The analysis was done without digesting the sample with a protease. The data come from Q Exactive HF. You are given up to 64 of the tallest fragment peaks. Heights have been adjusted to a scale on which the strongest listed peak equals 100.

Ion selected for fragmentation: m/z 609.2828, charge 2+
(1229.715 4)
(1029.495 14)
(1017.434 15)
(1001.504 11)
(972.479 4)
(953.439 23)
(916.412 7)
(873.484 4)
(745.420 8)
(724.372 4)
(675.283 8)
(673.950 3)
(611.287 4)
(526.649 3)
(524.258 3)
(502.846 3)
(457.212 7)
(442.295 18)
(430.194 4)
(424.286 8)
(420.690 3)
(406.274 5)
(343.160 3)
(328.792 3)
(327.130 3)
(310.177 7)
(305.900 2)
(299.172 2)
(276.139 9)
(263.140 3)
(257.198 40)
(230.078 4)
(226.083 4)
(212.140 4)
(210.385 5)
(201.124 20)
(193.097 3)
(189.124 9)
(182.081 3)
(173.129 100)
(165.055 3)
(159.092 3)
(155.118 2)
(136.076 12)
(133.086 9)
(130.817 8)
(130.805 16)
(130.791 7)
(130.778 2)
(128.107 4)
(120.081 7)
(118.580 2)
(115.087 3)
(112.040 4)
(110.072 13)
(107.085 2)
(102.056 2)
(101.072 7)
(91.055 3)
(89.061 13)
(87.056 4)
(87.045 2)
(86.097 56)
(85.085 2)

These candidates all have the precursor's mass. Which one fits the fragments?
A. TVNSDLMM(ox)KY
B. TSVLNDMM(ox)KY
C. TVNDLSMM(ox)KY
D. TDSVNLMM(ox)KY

C. Matched b and y ions by option: 5 for A, 3 for B, 7 for C and 3 for D.

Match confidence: 0.95
Annotated peaks:
86.097 imm L/I
87.056 imm N
136.076 imm Y
173.129 a2
182.081 y1
201.124 b2
230.078 int. ND
276.139 int. M(ox)K
310.177 y2
343.160 int. NDL
430.194 b4
457.212 y3
524.258 y4-CH4SO
611.287 y5-CH4SO
675.283 y5
724.372 y6-CH4SO
953.439 y8-CH4SO
972.479 b9-CH4SO
1017.434 y8